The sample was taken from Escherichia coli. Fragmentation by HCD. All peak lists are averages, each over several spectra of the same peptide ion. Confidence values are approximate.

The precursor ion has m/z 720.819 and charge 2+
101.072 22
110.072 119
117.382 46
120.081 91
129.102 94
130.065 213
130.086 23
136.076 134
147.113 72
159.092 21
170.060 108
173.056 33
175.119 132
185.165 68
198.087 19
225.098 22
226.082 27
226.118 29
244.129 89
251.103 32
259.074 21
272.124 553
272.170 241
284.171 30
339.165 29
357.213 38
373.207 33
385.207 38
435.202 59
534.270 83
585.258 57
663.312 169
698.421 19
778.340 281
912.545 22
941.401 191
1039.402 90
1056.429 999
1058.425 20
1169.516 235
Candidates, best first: {"GDVLN[Deamidated]YDEVMER": "very high, 99%"}
Molecular formula: C60H93N15O24S
Share of listed intensity explained: 59%
Bonds covered: 7 of 11
Source protein: Formate acetyltransferase 1 (pflB, P09373)
Organism: Escherichia coli
Order taken from the database: G1-D2, Y6-E8, M10-E11
Assigned peaks: 175.119 [y1] | 435.202 [y3] | 534.270 [y4] | 941.401 [y7] | 1056.429 [y8] | 1169.516 [y9] | 585.258 [y9++] | 173.056 [b2] | 272.124 [b3] | 385.207 [b4] | 1039.402 [y8-NH3] | 244.129 [a3] | 357.213 [a4] | 136.076 [imm(Y)]